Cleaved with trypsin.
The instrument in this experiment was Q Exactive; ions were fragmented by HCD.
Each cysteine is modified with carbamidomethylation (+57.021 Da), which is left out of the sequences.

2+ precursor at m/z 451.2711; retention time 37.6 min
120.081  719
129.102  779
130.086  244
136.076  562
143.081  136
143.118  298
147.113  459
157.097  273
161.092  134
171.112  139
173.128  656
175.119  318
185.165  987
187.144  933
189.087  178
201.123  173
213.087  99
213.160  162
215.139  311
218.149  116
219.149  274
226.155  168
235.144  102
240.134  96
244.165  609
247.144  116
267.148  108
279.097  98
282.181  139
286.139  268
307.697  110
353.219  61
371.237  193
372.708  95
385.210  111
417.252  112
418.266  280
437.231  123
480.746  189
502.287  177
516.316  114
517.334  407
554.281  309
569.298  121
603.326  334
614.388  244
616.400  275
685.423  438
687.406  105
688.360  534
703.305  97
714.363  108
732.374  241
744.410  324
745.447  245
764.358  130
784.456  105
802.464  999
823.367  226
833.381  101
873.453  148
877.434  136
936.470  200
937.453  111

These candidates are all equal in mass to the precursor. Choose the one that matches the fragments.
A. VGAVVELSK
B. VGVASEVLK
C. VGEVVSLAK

C: VGEVVSLAK. b and y ions with a match: 4 for A, 4 for B and 10 for C.

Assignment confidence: 0.99
Assignments: y8+ 802.464; a2+ 129.102; y1+ 147.113; y5+ 517.334; y4+ 418.266; y6+ 616.400; b2+ 157.097; b3+ 286.139; y7+ 745.447; y1-NH3+ 130.086; y2-NH3+ 201.123; y2+ 218.149; b4+ 385.210; y8-H2O+ 784.456